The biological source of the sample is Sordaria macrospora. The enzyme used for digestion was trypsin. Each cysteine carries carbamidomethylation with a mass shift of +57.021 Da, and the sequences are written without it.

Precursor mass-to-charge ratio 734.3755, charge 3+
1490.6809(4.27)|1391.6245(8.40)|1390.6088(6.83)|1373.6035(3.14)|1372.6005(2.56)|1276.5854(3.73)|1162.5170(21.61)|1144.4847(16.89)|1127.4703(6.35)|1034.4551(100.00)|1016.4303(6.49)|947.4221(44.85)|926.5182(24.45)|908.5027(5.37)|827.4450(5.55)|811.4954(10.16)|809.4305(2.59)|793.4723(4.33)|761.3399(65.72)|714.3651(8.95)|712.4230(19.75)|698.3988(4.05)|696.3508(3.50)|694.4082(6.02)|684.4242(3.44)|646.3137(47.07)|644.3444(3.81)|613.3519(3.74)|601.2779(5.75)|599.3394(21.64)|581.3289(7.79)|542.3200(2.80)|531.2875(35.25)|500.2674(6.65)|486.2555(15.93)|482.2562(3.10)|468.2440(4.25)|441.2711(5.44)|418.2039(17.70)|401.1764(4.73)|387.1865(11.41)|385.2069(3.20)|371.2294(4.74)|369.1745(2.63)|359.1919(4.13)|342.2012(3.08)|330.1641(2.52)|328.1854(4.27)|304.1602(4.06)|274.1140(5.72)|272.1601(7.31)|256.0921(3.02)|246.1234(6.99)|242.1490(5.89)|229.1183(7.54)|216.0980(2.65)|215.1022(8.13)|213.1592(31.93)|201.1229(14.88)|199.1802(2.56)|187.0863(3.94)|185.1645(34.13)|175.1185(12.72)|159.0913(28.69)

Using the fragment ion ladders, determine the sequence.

The precursor is at m/z 734.3755, its charge is 3+, and its neutral mass is 2200.105 Da.

For the y series, read from the C-terminus and start from water plus a proton (19.018):
y1 175.1185: +156.1007 = R
y2 304.1602: +129.0417 = E
y3 418.2039: +114.0437 = N
y4 531.2875: +113.0836 = L/I
y5 646.3137: +115.0262 = D
y6 761.3399: +115.0262 = D
y7 947.4221: +186.0822 = W
y8 1034.4551: +87.0330 = S
y9 1162.5170: +128.0619 = Q
y11 1390.6088: +228.0918 = possibly D + L/I, or E + V, or M + P, or N + N
From the last y ion to the intact peptide (MH+): 810.50 = unidentified residues

The b series goes from the N-terminus, and its starting value is a proton (1.007):
b2 213.1592: +212.1519 = possibly L/I + V
b4 441.2711: +228.1119 = possibly D + L/I, or E + V, or M + P
b5 542.3200: +101.0489 = T
b6 599.3394: +57.0194 = G
b7 712.4230: +113.0836 = L/I
b8 811.4954: +99.0724 = V
b9 926.5182: +115.0228 = D

Joining the ladders at b 926.5182 and y 1162.5170: 113.08 = L/I

That gives [212.1519 Da][228.1119 Da]TGLVDLQSWDDLNER; these steps do not settle the rest. L = Leu or Ile.

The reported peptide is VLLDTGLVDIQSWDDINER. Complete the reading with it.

212.1519: VL, 212.152 by calculation
228.1119: LD, 228.111 by calculation
The peptide's calculated mass is 2200.101 Da.

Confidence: almost certain
Peaks accounted for:
159.09	Imm-W
175.12	y1
185.16	a2
201.12	int(LD-CO)
213.16	b2
215.10	int(VD)
216.10	int(QS)
229.12	int(LD)
242.15	int(IQ)
272.16	int(TGL)
304.16	y2
328.19	int(LVD)
330.16	int(LDT)
342.20	int(LLD)
371.23	int(TGLV)
385.21	int(GLVD)
387.19	int(LDTG)
401.18	y3-NH3
418.20	y3
441.27	b4
531.29	y4
542.32	b5
581.33	b6-H2O
599.34	b6
646.31	y5
684.42	a7
694.41	b7-H2O
712.42	b7
761.34	y6
793.47	b8-H2O
811.50	b8
908.50	b9-H2O
926.52	b9
947.42	y7
1016.43	y8-H2O
1034.46	y8
1162.52	y9
1372.60	y11-H2O
1373.60	y11-NH3
1390.61	y11